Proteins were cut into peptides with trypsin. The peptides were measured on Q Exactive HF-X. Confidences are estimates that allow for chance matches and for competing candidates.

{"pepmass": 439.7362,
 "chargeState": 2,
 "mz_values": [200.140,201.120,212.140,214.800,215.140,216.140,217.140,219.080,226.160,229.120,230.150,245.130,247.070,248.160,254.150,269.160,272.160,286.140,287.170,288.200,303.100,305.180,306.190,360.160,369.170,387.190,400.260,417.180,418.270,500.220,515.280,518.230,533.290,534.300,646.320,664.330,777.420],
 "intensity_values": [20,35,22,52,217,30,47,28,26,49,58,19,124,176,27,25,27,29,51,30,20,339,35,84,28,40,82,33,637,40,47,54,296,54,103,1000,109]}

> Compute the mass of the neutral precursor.
(m/z − 1.00728) × 2 = 877.458 Da.

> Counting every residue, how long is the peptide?
8 amino acid residues.

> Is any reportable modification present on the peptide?
None to report.

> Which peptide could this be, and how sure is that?
1. TLMDLGTK - 99%

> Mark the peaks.
y2 248.16
y3 305.18
y4 418.27
y5 533.29
y6 664.33
y7 777.42
b2 215.14
y2-H2O 230.15
y3-H2O 287.17
y4-H2O 400.26
y4-NH3(2+) 201.12
y5-H2O 515.28
y6-H2O 646.32
internal DL 229.12
internal LM 245.13
internal LGT-H2O 254.15
internal LGT 272.16
internal DLG 286.14
internal LMD 360.16
internal MDLG 417.18

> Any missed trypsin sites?
None.

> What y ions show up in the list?
y2, y3, y4, y5, y6 and y7.

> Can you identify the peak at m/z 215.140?
m/z 215.140 is due to b2, that is, the first 2 residues (TL), charge 1+.